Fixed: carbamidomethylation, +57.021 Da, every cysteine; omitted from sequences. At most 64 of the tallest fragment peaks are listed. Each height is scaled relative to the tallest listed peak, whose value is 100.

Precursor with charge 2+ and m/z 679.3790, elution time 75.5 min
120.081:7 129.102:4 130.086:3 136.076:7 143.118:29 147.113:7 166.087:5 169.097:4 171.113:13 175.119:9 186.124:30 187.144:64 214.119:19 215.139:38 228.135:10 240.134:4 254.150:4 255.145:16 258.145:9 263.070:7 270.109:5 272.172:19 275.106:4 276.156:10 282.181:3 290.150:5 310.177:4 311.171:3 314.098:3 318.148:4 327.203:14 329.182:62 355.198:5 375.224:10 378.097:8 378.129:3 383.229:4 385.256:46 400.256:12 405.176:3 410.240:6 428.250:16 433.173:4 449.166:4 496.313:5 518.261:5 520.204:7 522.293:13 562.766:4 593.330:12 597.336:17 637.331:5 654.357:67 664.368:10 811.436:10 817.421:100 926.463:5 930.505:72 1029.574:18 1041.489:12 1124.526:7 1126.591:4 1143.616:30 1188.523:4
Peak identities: 175.119 is y1 +R, 272.172 is y2 +P, 385.256 is y3 +L, 597.336 is y5 +PD, 654.357 is y6 +G, 817.421 is y7 +Y, 930.505 is y8 +L, 1029.574 is y9 +V, 1143.616 is y10 +N, 215.139 is b2 +TL, 329.182 is b3 +N, 428.250 is b4 +V, 255.145 is y2-NH3, 637.331 is y6-NH3, 1126.591 is y10-NH3, 311.171 is b3-H2O, 410.240 is b4-H2O, 187.144 is a2, 400.256 is a4, 186.124 is int(NV-CO), 214.119 is int(NV), 228.135 is int(LN), 270.109 is int(GPD), 327.203 is int(LNV), 433.173 is int(YGPD), 136.076 is immonium Y
Proposed peptides:
1. TLNVLYGPDLPR (99%)
Elemental formula: C62H100N16O18
Calculated monoisotopic mass: 1356.7402 Da
Precursor error: +2.4 ppm
Matched intensity: 73%
Backbone bonds with an ion: 9 of 11

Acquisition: Organism(s): Homo sapiens. Fragmentation type: HCD.